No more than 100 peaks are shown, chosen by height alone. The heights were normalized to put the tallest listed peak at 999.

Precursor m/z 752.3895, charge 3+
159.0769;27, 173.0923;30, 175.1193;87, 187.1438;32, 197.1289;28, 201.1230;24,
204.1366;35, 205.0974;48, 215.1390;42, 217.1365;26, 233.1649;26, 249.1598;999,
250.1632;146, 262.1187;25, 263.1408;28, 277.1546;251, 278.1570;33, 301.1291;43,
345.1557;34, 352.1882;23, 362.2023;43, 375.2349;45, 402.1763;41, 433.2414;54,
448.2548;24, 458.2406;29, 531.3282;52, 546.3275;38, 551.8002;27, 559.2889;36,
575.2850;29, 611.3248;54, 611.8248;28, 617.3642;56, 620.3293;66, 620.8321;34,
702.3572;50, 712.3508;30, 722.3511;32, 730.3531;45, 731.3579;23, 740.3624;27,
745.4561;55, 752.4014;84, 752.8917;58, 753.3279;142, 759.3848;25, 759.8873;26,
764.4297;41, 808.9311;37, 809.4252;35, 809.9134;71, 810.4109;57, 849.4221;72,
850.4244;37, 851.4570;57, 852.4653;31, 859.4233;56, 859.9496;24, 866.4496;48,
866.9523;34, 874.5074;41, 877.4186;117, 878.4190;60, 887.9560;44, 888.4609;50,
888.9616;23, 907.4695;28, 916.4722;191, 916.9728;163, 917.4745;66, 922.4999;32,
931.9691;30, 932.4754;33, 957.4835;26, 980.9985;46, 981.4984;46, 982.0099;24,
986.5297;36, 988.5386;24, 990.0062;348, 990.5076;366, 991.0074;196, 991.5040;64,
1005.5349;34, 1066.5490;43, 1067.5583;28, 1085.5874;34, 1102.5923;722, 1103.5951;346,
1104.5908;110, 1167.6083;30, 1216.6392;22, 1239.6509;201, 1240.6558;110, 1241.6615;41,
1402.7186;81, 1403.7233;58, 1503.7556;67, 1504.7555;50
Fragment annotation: 159.08 (internal-GT); 175.12 (y1); 187.14 (internal-TL-CO); 197.13 (internal-TL-H2O); 201.12 (internal-SL); 205.10 (internal-FG); 215.14 (internal-TL); 249.16 (a2); 250.16 (a2 13C); 262.12 (internal-FGG); 277.15 (b2); 278.16 (b2 13C); 301.13 (internal-YH); 375.23 (y3); 402.18 (internal-TYH); 531.33 (y5); 551.80 (y10^2); 611.32 (y11-H2O^2); 611.82 (y11-H2O^2 13C); 620.33 (y11^2); 620.83 (y11^2 13C); 745.46 (y7); 808.93 (y14^2); 874.51 (y8); 887.96 (y16^2); 888.46 (y16^2 13C); 888.96 (y16^2 13C2); 907.47 (y17-H2O^2); 916.47 (y17^2); 916.97 (y17^2 13C); 917.47 (y17^2 13C2); 931.97 (b17-H2O^2); 932.48 (b17-H2O^2 13C); 981.00 (y18-H2O^2); 981.50 (y18-H2O^2 13C); 990.01 (y18^2); 990.51 (y18^2 13C); 991.01 (y18^2 13C2); 991.50 (y18^2 13C3); 1005.53 (y9); 1102.59 (y10); 1103.60 (y10 13C); 1104.59 (y10 13C2); 1239.65 (y11); 1240.66 (y11 13C); 1241.66 (y11 13C2); 1402.72 (y12); 1403.72 (y12 13C); 1503.76 (y13); 1504.76 (y13 13C)
Best match: YIFGGTLTYHPMETLGVSLR [confident]
Mods: none
Formula: C104H159N25O29S
Precursor error: +0.5 ppm
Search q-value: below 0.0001
Organism: Myxococcus xanthus
Observed mass: 2254.147 Da
Residues the ladder does not order: Y1-I2, G5-T6, T14-L15, G16-V17, S18-L19

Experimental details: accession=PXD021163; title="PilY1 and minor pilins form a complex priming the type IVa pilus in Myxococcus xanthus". The sample analysed here came from Myxococcus xanthus DK 1622. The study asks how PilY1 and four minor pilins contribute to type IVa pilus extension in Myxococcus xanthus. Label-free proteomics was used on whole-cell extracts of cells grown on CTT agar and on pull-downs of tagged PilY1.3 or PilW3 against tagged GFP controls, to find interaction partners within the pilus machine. Recorded for this sample: strain: DK1622 derivative. The digesting enzyme was trypsin. The spectra were recorded on Q Exactive.